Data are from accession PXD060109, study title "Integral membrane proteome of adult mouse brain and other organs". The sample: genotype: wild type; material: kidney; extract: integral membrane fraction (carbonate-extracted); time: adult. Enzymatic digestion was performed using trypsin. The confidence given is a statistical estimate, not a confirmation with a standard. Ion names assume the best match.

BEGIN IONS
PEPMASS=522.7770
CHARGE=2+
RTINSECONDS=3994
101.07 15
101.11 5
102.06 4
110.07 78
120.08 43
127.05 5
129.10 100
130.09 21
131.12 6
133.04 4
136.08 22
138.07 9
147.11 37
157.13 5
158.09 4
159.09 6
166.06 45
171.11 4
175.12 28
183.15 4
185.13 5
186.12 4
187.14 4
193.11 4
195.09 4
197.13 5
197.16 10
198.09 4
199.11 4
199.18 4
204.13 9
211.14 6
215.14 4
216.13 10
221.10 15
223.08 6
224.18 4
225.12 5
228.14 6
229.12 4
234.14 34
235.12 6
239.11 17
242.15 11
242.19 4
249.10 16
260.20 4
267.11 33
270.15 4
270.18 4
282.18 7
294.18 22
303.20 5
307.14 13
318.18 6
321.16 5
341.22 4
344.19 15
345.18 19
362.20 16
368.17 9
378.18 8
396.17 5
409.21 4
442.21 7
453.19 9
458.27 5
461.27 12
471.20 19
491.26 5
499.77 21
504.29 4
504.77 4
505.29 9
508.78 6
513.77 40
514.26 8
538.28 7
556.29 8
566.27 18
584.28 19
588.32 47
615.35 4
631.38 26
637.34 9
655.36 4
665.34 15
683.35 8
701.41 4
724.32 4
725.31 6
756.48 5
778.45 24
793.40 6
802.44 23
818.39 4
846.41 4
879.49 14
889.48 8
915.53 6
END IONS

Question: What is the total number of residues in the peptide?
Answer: A total of 9 residues.

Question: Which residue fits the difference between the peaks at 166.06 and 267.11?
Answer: Observed 101.05, residue mass 101.05, matched to threonine (T).

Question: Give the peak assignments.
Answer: {"129.10": "y(1)-H2O", "110.07": "Imm-H", "166.06": "b(1)", "120.08": "Imm-F", "513.77": "parent-H2O(2+)", "147.11": "y(1)", "234.14": "y(2)", "267.11": "b(2)", "631.38": "y(6)", "778.45": "y(7)", "130.09": "y(1)-NH3", "471.20": "b(4)", "584.28": "b(5)", "345.18": "y(3)-NH3", "566.27": "b(5)-H2O", "239.11": "a(2)", "362.20": "y(3)", "249.10": "b(2)-H2O", "665.34": "b(6)-H2O", "344.19": "y(3)-H2O", "101.07": "Imm-Q", "879.49": "y(8)", "461.27": "y(4)", "216.13": "y(2)-H2O", "138.07": "a(1)", "453.19": "b(4)-H2O", "556.29": "a(5)", "514.26": "parent-NH3(2+)", "683.35": "b(6)", "318.18": "internal FGL", "228.14": "internal VQ", "793.40": "b(7)-H2O", "396.17": "b(3)-H2O", "101.11": "Imm-K", "270.18": "internal GLV", "171.11": "internal GL", "341.22": "internal LVQ"}

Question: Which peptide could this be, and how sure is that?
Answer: (+27.99)-HTFGLVQSK, good

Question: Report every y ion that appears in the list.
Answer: y1, y2, y3, y4, y6, y7 and y8.

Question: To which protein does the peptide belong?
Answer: Transmembrane protein 205 (Tmem205, Q91XE8), residues 44 to 52.

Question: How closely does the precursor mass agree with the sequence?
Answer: The mass error is -0.5 ppm, as the calculated m/z is 522.7773.

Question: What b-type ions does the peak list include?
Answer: b1, b2, b4, b5 and b6.